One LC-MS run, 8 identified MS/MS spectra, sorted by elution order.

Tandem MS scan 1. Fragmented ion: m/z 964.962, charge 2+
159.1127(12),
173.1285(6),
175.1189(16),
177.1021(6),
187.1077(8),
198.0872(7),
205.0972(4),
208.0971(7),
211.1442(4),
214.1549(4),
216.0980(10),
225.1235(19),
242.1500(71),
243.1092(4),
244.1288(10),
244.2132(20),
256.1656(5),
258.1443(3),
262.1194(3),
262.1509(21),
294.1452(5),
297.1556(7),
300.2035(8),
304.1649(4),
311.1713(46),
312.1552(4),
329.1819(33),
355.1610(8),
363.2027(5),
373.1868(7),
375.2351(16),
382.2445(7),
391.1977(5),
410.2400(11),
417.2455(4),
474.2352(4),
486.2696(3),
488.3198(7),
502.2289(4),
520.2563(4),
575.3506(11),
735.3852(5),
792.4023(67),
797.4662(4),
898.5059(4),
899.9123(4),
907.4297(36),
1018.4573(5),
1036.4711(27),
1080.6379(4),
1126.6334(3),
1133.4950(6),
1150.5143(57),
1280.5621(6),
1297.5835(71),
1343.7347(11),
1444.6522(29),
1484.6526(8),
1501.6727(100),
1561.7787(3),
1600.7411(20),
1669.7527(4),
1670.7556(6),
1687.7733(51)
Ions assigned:
175.1189	y1 +R
262.1509	y2 +S
375.2351	y3 +L
488.3198	y4 +L
575.3506	y5 +S
735.3852	y6 +C[Carbamidomethyl]
792.4023	y7 +G
907.4297	y8 +D
1036.4711	y9 +E
1150.5143	y10 +N
1297.5835	y11 +F
1444.6522	y12 +F
1501.6727	y13 +G
1600.7411	y14 +V
1687.7733	y15 +S
242.1500	b2 +LQ
329.1819	b3 +S
1018.4573	y9-H2O
1133.4950	y10-NH3
1280.5621	y11-NH3
1484.6526	y13-NH3
1669.7527	y15-H2O
1670.7556	y15-NH3
899.9123	y16-NH3²⁺
225.1235	b2-NH3
311.1713	b3-H2O
312.1552	b3-NH3
410.2400	b4-H2O
214.1549	a2
159.1127	int(SV-CO)
177.1021	int(GF-CO)
187.1077	int(SV)
198.0872	int(QS-H2O)
205.0972	int(GF)
216.0980	int(QS)
244.1288	int(SVG)
262.1194	int(FN)
304.1649	int(VGF)
391.1977	int(SVGF)
474.2352	int(C[Carbamidomethyl]SLL)
Sequence: LQSVGFFNEDGC[Carbamidomethyl]SLLSR
Match confidence: almost certain
Modifications: carbamidomethylation on C12
Bond coverage: 15 of 16
Taxon: Entamoeba histolytica
Stretches of unproven order: L1-Q2

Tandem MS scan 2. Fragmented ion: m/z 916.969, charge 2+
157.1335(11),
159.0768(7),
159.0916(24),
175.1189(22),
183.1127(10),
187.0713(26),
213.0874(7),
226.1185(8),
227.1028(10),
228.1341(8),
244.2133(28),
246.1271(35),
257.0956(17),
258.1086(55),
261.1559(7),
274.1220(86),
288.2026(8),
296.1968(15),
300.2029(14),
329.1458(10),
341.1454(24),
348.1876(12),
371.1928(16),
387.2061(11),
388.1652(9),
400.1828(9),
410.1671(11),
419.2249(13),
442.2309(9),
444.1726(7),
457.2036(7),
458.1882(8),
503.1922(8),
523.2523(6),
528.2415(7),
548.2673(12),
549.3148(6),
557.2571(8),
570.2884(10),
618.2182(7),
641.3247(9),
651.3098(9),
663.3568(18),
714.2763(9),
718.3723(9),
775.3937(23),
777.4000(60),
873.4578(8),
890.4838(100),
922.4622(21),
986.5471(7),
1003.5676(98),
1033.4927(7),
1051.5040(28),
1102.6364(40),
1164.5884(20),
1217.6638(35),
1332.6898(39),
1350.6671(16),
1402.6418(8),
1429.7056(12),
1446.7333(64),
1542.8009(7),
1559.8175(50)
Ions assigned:
175.1189	y1 +R
288.2026	y2 +L
549.3148	y4 +NF
663.3568	y5 +N
777.4000	y6 +N
890.4838	y7 +L
1003.5676	y8 +I
1102.6364	y9 +V
1217.6638	y10 +D
1332.6898	y11 +D
1446.7333	y12 +N
1559.8175	y13 +L
274.1220	b2 +LC[Carbamidomethyl]
387.2061	b3 +L
873.4578	y7-NH3
986.5471	y8-NH3
1429.7056	y12-NH3
1542.8009	y13-NH3
714.2763	b6-NH3
246.1271	a2
228.1341	int(LN)
388.1652	int(C[Carbamidomethyl]LN)
444.1726	int(NDDV)
458.1882	int(LNDD)
503.1922	int(C[Carbamidomethyl]LND)
Sequence: LC[Carbamidomethyl]LNDDVILNNNFLR
Match confidence: almost certain
Modifications: carbamidomethylation on C2
Bond coverage: 12 of 14
Taxon: Entamoeba histolytica
Stretches of unproven order: L1-C2, N12-F13
Looks chimeric with: DAAISAGAPENC[Carbamidomethyl]IQWIEFGGIEASNK (3+, m/z 916.77): b2 187.0713, b3 258.1086, y2 261.1559, y3 348.1876, b4 371.1928, y4 419.2249, y5 548.2673, y7 718.3723, y8 775.3937, y9 922.4622, y10 1051.5040, y11 1164.5884, y12 1350.6671

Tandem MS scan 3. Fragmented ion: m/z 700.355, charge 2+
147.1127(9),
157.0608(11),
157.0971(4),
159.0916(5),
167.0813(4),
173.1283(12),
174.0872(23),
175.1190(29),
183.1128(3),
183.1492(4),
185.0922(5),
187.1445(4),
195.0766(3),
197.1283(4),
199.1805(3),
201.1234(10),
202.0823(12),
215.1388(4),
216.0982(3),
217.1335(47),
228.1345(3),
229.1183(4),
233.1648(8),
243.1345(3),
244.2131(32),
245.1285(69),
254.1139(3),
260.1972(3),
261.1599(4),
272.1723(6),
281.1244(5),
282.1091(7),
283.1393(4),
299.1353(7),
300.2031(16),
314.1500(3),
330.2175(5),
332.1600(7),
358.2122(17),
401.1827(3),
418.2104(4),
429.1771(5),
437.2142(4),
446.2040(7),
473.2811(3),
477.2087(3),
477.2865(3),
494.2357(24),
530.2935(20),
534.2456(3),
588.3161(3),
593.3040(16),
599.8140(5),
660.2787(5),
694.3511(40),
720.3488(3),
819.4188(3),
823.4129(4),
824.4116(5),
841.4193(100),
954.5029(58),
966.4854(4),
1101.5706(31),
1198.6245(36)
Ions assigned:
175.1190	y1 +R
437.2142	y3 +FD
494.2357	y4 +G
593.3040	y5 +V
694.3511	y6 +T
841.4193	y7 +F
954.5029	y8 +I
1101.5706	y9 +F
1198.6245	y10 +P
599.8140	y10²⁺
202.0823	b2 +NS
299.1353	b3 +P
446.2040	b4 +F
477.2087	y4-NH3
823.4129	y7-H2O
281.1244	b3-H2O
282.1091	b3-NH3
429.1771	b4-NH3
174.0872	a2
418.2104	a4
157.0971	int(VG)
167.0813	int(SP-H2O)
173.1283	int(TV-CO)
183.1128	int(TV-H2O)
185.0922	int(SP)
201.1234	int(TV)
217.1335	int(PF-CO)
233.1648	int(FI-CO)
245.1285	int(PF)
261.1599	int(FI)
314.1500	int(SPF-H2O)
332.1600	int(SPF)
358.2122	int(PFI)
Sequence: NSPFIFTVGFDR
Match confidence: almost certain
Modifications: none
Bond coverage: 9 of 11
Taxon: Entamoeba histolytica
Stretches of unproven order: N1-S2, F10-D11

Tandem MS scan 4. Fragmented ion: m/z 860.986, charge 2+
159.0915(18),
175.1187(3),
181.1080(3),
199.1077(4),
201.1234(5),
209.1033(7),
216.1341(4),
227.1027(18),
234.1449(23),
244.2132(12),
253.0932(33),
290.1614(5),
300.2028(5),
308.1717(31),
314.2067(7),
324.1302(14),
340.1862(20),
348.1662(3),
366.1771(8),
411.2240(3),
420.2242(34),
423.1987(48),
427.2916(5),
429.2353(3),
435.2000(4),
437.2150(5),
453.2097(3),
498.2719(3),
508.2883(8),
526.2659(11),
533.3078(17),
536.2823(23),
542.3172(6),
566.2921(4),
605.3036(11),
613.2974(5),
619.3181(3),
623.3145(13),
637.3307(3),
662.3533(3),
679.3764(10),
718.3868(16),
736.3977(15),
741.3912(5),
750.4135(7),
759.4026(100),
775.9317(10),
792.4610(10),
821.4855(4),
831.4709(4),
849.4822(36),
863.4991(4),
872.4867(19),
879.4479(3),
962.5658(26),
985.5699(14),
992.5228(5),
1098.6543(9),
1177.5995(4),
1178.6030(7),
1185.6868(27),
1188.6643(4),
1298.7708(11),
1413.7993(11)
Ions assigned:
234.1449	y2 +SK
420.2242	y3 +W
533.3078	y4 +I
662.3533	y5 +E
759.4026	y6 +P
872.4867	y7 +I
985.5699	y8 +L
1098.6543	y9 +L
1185.6868	y10 +S
1298.7708	y11 +I
1413.7993	y12 +D
775.9317	y13²⁺ +H
308.1717	b3 +VAH
423.1987	b4 +D
536.2823	b5 +I
623.3145	b6 +S
736.3977	b7 +L
849.4822	b8 +L
962.5658	b9 +I
1188.6643	b11 +PE
216.1341	y2-H2O
741.3912	y6-H2O
290.1614	b3-H2O
605.3036	b6-H2O
718.3868	b7-H2O
831.4709	b8-H2O
508.2883	a5
821.4855	a8
181.1080	int(AH-CO)
199.1077	int(PE-CO)
201.1234	int(IS)
209.1033	int(AH)
227.1027	int(PE)
253.0932	int(HD)
314.2067	int(ISL)
324.1302	int(AHD)
340.1862	int(IPE)
366.1771	int(HDI)
427.2916	int(ISLL)
429.2353	int(DISL)
437.2150	int(AHDI)
453.2097	int(HDIS)
526.2659	int(PEIW)
613.2974	int(PEIWS)
159.0915	imm W
Sequence: VAHDISLLIPEIWSK
Match confidence: almost certain
Modifications: none
Bond coverage: 12 of 14
Stretches of unproven order: V1-A2, S14-K15

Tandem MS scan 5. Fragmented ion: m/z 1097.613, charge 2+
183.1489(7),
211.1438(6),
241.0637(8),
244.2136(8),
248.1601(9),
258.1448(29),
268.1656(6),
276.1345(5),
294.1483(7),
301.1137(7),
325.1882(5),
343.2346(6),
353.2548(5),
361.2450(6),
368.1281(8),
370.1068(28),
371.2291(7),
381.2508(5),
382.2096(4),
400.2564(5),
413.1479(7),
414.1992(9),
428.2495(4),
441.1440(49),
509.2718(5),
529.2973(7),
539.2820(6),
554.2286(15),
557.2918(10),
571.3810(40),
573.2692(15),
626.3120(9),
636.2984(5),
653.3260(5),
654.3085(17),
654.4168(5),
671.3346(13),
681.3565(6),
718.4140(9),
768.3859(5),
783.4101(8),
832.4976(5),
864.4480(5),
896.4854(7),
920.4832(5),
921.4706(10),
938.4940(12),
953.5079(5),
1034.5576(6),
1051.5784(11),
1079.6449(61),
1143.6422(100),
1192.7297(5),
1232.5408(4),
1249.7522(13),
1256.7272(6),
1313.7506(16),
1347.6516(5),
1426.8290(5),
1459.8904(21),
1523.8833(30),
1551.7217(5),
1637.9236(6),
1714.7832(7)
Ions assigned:
248.1601	y2 +TK
361.2450	y3 +I
571.3810	y5 +PI
718.4140	y6 +M[Oxidation]
1143.6422	y10
1256.7272	y11 +I
1313.7506	y12 +G
1426.8290	y13 +L
1523.8833	y14 +P
1637.9236	y15 +N
258.1448	b3 +SGL
371.2291	b4 +L
428.2495	b5 +G
557.2918	b6 +E
671.3346	b7 +N
768.3859	b8 +P
938.4940	b10 +LG
1051.5784	b11 +I
343.2346	y3-H2O
654.4168	y6-CH4SO
1079.6449	y10-CH4SO
1192.7297	y11-CH4SO
1249.7522	y12-CH4SO
1459.8904	y14-CH4SO
539.2820	b6-H2O
653.3260	b7-H2O
654.3085	b7-NH3
864.4480	b9-NH3
920.4832	b10-H2O
921.4706	b10-NH3
1034.5576	b11-NH3
400.2564	a5
529.2973	a6
183.1489	int(PL-CO)
211.1438	int(PL)
268.1656	int(PLG)
301.1137	int(GEN)
325.1882	int(NPL)
381.2508	int(PLGI)
382.2096	int(NPLG)
414.1992	int(LGEN)
573.2692	int(PTNLM[Oxidation])
Sequence: SGLLGENPLGIPTNLM[Oxidation]PIITK
Match confidence: almost certain
Modifications: oxidation on M16
Bond coverage: 13 of 20
Taxon: Entamoeba histolytica
Stretches of unproven order: S1-L3, P12-L15, P17-I18, T20-K21

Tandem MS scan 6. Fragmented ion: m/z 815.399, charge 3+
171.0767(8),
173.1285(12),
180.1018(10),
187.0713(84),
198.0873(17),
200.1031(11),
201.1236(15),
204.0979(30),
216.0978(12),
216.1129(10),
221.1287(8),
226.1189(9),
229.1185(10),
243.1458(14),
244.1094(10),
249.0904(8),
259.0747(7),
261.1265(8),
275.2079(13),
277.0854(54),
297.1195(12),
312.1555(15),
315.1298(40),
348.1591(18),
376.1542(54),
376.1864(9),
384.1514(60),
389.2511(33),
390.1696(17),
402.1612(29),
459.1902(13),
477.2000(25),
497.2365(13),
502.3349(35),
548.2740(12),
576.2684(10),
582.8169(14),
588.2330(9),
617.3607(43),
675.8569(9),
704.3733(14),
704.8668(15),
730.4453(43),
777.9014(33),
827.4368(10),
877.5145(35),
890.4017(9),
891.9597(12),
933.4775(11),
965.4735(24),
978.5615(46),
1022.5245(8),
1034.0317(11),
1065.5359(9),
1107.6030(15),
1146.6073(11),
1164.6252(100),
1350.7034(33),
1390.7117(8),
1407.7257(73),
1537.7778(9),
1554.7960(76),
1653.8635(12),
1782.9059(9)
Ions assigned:
275.2079	y2 +KK
389.2511	y3 +N
502.3349	y4 +I
617.3607	y5 +D
730.4453	y6 +L
877.5145	y7 +F
978.5615	y8 +T
1107.6030	y9 +E
1164.6252	y10 +G
582.8169	y10²⁺
1350.7034	y11 +W
675.8569	y11²⁺
1407.7257	y12 +G
704.3733	y12²⁺
1554.7960	y13 +F
777.9014	y13²⁺
1653.8635	y14 +V
827.4368	y14²⁺
1782.9059	y15 +E
891.9597	y15²⁺
965.4735	y16²⁺ +M[Oxidation]
1065.5359	y18²⁺ +SI
187.0713	b2 +DA
315.1298	b3 +Q
402.1612	b4 +S
1146.6073	y10-H2O
1390.7117	y12-NH3
1537.7778	y13-NH3
933.4775	y16-CH4SO²⁺
297.1195	b3-H2O
384.1514	b4-H2O
497.2365	b5-H2O
173.1285	int(SI-CO)
198.0873	int(QS-H2O)
200.1031	int(AQ)
201.1236	int(SI)
216.0978	int(QS)
216.1129	int(GW-CO)
229.1185	int(EV)
243.1458	int(NK)
244.1094	int(GW)
249.0904	int(M[Oxidation]E-CO)
259.0747	int(M[Oxidation]E-H2O)
261.1265	int(IM[Oxidation])
277.0854	int(M[Oxidation]E)
348.1591	int(SIM[Oxidation])
376.1542	int(M[Oxidation]EV)
376.1864	int(EVF)
390.1696	int(IM[Oxidation]E)
477.2000	int(SIM[Oxidation]E)
Sequence: DAQSIM[Oxidation]EVFGWGETFLDINKK
Match confidence: almost certain
Modifications: oxidation on M6
Bond coverage: 18 of 20
Taxon: Entamoeba histolytica
Stretches of unproven order: D1-A2

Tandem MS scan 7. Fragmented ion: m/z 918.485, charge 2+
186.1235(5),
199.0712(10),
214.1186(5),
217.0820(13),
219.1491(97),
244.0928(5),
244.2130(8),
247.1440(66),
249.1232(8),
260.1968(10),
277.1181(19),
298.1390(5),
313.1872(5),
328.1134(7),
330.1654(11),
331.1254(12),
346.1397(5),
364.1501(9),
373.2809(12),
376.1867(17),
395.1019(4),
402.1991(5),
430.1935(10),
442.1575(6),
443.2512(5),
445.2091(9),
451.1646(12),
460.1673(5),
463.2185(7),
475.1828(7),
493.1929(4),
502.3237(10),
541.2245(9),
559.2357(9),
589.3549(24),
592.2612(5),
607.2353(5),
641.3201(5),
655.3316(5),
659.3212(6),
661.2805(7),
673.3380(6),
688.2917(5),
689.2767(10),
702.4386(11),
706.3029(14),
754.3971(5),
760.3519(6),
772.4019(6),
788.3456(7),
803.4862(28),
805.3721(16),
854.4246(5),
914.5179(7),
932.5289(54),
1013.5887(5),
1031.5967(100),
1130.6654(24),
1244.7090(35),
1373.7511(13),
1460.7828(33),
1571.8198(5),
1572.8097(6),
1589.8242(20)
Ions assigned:
260.1968	y2 +IK
373.2809	y3 +L
502.3237	y4 +E
589.3549	y5 +S
702.4386	y6 +L
803.4862	y7 +T
932.5289	y8 +E
1031.5967	y9 +V
1130.6654	y10 +V
1244.7090	y11 +N
1373.7511	y12 +E
1460.7828	y13 +S
1589.8242	y14 +E
247.1440	b2 +VF
376.1867	b3 +E
463.2185	b4 +S
592.2612	b5 +E
706.3029	b6 +N
805.3721	b7 +V
914.5179	y8-H2O
1013.5887	y9-H2O
1571.8198	y14-H2O
1572.8097	y14-NH3
445.2091	b4-H2O
688.2917	b6-H2O
689.2767	b6-NH3
788.3456	b7-NH3
219.1491	a2
186.1235	int(NV-CO)
199.0712	int(ES-H2O)
214.1186	int(NV)
217.0820	int(ES)
244.0928	int(EN)
249.1232	int(FE-CO)
277.1181	int(FE)
313.1872	int(NVV)
330.1654	int(VET)
331.1254	int(SEN)
346.1397	int(FES-H2O)
364.1501	int(FES)
430.1935	int(SENV)
443.2512	int(VETL)
460.1673	int(ESEN)
493.1929	int(FESE)
Sequence: VFESENVVETLSELIK
Match confidence: almost certain
Modifications: none
Bond coverage: 13 of 15
Taxon: Entamoeba histolytica
Stretches of unproven order: V1-F2, I15-K16

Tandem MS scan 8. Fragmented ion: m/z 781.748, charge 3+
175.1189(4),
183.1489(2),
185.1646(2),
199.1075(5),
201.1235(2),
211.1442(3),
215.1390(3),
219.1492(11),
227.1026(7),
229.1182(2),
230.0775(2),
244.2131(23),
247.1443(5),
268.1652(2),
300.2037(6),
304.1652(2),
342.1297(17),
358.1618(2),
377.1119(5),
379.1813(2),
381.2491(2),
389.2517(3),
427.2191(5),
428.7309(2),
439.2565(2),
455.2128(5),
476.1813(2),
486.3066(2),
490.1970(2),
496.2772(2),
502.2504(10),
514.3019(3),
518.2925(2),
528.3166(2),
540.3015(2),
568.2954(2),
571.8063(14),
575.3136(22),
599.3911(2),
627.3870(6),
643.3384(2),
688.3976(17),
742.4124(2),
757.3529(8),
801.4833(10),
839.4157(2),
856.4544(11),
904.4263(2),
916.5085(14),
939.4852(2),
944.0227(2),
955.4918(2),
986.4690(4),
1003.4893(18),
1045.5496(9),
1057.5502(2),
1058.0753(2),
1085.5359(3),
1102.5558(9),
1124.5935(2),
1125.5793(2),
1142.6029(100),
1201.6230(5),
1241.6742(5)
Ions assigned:
175.1189	y1 +R
389.2517	y3 +LT
518.2925	y4 +E
575.3136	y5 +G
688.3976	y6 +L
801.4833	y7 +I
916.5085	y8 +D
1045.5496	y9 +E
1142.6029	y10 +P
571.8063	y10²⁺
1241.6742	y11 +V
247.1443	b2 +VF
304.1652	b3 +G
514.3019	b5 +PL
627.3870	b6 +L
742.4124	b7 +D
856.4544	b8 +N
1003.4893	b9 +M[Oxidation]
1102.5558	b10 +V
1201.6230	b11 +V
1124.5935	y10-H2O
1125.5793	y10-NH3
986.4690	b9-NH3
1085.5359	b10-NH3
219.1492	a2
486.3066	a5
599.3911	a6
183.1489	int(PL-CO)
199.1075	int(PE-CO)
201.1235	int(LD-CO)
211.1442	int(PL)
215.1390	int(LT)
227.1026	int(PE)
229.1182	int(LD)
230.0775	int(DN)
268.1652	int(GPL)
342.1297	int(PED)
358.1618	int(EDI)
377.1119	int(DNM[Oxidation])
381.2491	int(GPLL)
439.2565	int(PLLD)
455.2128	int(PEDI)
476.1813	int(DNM[Oxidation]V)
490.1970	int(LDNM[Oxidation])
568.2954	int(PEDIL)
Sequence: VFGPLLDNM[Oxidation]VVPEDILGELTR
Match confidence: almost certain
Modifications: oxidation on M9
Bond coverage: 17 of 20
Stretches of unproven order: V1-F2, P4-L5, L19-T20

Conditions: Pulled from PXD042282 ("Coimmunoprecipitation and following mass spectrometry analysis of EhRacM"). This one is from Entamoeba histolytica HM-1:IMSS. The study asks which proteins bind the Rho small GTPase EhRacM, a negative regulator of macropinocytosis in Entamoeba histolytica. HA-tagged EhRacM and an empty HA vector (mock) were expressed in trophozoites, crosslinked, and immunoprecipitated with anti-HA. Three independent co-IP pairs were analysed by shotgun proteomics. Sample conditions: strain: HM-1:IMSS; material: trophozoites; genotype: empty vector (pEhEx-HA mock); treatment: DSP crosslinking; medium: BIS medium; extract: anti-HA co-immunoprecipitation eluate. The peptides result from digestion with trypsin. Measurements were performed with Orbitrap Fusion Lumos as the instrument.